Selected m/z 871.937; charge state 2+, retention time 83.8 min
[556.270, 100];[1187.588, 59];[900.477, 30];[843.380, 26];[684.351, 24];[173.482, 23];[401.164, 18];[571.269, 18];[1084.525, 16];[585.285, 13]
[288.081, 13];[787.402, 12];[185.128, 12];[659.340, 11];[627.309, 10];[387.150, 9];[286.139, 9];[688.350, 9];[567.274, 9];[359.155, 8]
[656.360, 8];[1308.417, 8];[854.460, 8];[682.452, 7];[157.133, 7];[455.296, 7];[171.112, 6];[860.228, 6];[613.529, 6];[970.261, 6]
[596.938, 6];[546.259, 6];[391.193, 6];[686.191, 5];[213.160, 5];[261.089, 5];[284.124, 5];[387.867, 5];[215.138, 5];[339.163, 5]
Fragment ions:
y5 556.270
y6 627.309
y8 843.380
y10 1084.525
b2 215.138
b5 546.259
b6 659.340
b7 787.402
b8 900.477
b11 1187.588
internal-AI-28 157.133
internal-AI 185.128
internal-ME 261.089
Putative peptide: TLMEAIQISEAPPTNQ
Assignment confidence: 90%
PTMs: none; Theoretical neutral mass: 1741.8557 Da; Share of listed intensity explained: 54%; Bond coverage: 7 of 15; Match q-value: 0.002; Neutral mass: 1741.859 Da; Residues the ladder does not order: T1-L2, M3-A5, S9-E10, P12-Q16

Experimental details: The sample derives from Homo sapiens. Experimental condition: run type: fraction series; strain: SK-N-MC expressing HLA-A*02:01; material: cells; health: Ewing sarcoma; treatment: untreated; extract: HLA class I peptides (bb7.2 immunoprecipitation); fraction: 3. The analysis was done without digesting the sample with a protease. What were the spectra measured on? Orbitrap Fusion.